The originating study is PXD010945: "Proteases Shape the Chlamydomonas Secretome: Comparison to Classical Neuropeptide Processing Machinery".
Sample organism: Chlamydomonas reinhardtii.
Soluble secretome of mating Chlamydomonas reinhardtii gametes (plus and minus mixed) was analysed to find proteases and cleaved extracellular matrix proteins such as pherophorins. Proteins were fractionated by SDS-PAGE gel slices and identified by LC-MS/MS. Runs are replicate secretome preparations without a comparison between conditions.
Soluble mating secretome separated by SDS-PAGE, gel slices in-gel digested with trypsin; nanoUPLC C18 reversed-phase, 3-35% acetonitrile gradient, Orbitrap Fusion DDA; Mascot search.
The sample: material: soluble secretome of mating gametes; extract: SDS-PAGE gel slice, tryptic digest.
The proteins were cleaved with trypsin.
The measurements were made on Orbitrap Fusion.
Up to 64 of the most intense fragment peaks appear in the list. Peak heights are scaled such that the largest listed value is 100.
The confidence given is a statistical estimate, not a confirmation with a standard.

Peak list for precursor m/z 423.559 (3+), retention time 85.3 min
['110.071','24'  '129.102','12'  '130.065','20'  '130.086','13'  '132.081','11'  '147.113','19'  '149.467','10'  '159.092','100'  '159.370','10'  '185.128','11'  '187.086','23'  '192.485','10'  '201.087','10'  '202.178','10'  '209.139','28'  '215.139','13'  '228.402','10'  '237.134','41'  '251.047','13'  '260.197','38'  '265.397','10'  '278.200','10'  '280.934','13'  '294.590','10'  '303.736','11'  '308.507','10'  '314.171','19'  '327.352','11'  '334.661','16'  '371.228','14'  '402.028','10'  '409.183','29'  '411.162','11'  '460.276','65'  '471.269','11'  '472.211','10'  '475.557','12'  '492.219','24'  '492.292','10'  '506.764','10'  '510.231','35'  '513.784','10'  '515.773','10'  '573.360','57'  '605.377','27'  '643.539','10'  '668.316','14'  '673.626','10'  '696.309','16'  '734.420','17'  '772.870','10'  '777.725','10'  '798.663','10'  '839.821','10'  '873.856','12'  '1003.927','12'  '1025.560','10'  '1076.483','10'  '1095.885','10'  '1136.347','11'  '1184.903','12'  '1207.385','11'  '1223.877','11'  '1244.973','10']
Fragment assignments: 147.113 y1 +K | 260.197 y2 +L | 460.276 y4 +AE | 573.360 y5 +L | 237.134 b2 +HV | 409.183 b4 +GD | 510.231 b5 +T | 696.309 b6 +W | 129.102 y1-H2O | 130.086 y1-NH3 | 371.228 y3-H2O | 492.219 b5-H2O | 209.139 a2 | 668.316 a6 | 185.128 int(LA) | 201.087 int(AE) | 314.171 int(LAE) | 110.071 imm. H | 159.092 imm. W
Best candidate: HVGDTWLAELK
Assignment confidence: almost certain
Could also be: nothing close
Mods: none; Theoretical neutral mass: 1267.6561 Da; Explained intensity: 52%; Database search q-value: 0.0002; Protein match: Protein BCCIP homolog (CHLRE_03g200991v5, A0A2K3DZK3); Protein positions: 172-182; Stretches of unproven order: H1-V2, G3-D4, A8-E9